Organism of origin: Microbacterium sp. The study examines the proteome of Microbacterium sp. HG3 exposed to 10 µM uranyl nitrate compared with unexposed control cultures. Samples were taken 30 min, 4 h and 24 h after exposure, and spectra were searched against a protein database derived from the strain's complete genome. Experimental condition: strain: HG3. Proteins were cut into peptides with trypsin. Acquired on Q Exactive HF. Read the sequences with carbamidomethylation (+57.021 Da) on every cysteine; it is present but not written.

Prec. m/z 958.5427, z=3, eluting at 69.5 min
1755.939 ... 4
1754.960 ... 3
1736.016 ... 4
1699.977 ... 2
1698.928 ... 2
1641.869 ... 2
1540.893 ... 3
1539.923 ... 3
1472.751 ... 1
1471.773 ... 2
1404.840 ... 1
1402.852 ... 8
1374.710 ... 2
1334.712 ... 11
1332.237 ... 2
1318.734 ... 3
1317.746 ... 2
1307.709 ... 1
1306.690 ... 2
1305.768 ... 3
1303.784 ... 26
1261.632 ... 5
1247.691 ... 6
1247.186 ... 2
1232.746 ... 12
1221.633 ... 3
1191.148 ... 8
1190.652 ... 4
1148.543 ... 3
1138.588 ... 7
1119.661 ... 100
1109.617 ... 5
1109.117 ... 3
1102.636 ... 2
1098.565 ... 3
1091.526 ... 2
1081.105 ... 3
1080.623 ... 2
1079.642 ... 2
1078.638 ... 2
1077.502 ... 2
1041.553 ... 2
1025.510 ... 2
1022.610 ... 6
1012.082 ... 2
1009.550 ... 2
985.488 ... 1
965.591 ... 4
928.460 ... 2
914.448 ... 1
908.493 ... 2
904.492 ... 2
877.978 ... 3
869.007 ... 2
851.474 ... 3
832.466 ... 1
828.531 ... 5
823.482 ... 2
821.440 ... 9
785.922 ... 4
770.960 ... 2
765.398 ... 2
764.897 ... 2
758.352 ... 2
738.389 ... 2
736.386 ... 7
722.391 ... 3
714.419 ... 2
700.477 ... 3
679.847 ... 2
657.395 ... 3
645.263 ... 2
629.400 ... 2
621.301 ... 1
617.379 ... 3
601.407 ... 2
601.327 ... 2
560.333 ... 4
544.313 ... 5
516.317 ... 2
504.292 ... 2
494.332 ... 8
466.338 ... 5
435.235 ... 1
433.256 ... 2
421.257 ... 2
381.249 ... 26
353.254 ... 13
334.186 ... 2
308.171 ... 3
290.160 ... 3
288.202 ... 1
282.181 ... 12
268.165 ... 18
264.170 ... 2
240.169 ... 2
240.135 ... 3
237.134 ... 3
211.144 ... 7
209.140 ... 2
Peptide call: IPAVIYGHGTEPVHVALPGHQVSLIIR
Conf.: 0.50
Runners-up: IPAVIYGHGTEPVHVALPGHQVSLILR - 0.50
These differ only by I and L, which have the same mass.
Assigned peaks (top candidate): {"y10": 1119.661, "y12": 1303.784, "b4": 381.249, "int. PAV": 268.165, "a4": 353.254, "y11": 1232.746, "b3": 282.181, "b13": 1334.712, "b16^2+": 821.440, "y13": 1402.852, "b5": 494.332, "y22^2+ iso1": 1191.148, "b11": 1138.588, "b2": 211.144, "b14^2+": 736.386, "y9": 1022.610, "a5": 466.338, "y7": 828.531, "y21^2+ iso1": 1109.617, "int. PAVIY": 544.313, "b15^2+": 785.922, "y10^2+": 560.333, "y8": 965.591, "y16": 1736.016, "y22^2+": 1190.652, "y14": 1539.923, "b17^2+": 877.978, "y21^2+": 1109.117, "y6": 700.477, "b8": 851.474, "b6": 657.395, "int. PVHVAL": 617.379, "b17": 1754.960, "int. HVA": 308.171, "int. VH": 237.134, "b16": 1641.869, "a8": 823.482, "b7": 714.419, "int. PVH": 334.186, "int. HVAL": 421.257, "y19^2+": 1012.082, "int. PVHVA": 504.292, "int. VH-CO": 209.140, "y5": 601.407, "y23^2+": 1247.186, "a6": 629.400, "b14": 1471.773, "y10-NH3": 1102.636, "b9": 908.493, "b3-H2O": 264.170, "int. PVHV": 433.256, "b10": 1009.550, "y25^2+": 1332.237, "y2": 288.202}